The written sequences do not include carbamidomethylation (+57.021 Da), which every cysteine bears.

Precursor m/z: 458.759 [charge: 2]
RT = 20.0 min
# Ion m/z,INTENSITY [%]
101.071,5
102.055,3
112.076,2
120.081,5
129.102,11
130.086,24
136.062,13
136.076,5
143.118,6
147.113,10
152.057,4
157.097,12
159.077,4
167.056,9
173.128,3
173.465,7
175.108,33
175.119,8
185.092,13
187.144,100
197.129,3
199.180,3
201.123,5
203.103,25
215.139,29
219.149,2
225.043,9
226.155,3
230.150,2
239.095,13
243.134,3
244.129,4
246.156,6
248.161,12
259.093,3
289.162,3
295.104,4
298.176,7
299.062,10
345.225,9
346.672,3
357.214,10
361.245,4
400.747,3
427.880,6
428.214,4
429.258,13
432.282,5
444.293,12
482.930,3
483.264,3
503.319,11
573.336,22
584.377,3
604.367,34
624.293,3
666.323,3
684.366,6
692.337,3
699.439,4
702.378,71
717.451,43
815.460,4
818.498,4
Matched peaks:
imm E	102.06
y1	175.12
a2	187.14
b2-H2O	197.13
b2	215.14
y2	246.16
y3	345.23
y4	444.29
y5	573.34
y6-H2O	684.37
y6	702.38
y7	815.46
Candidates:
1. TLEEVVAR (0.99)
Modifications: none
Elemental formula: C39H69N11O14
Calculated mass: 915.5025 Da
Bond coverage: 7 of 7
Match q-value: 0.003
Residues whose order the peaks leave open: none

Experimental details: Cleaved with trypsin. MS instrument: Orbitrap Fusion | fragmentation: HCD.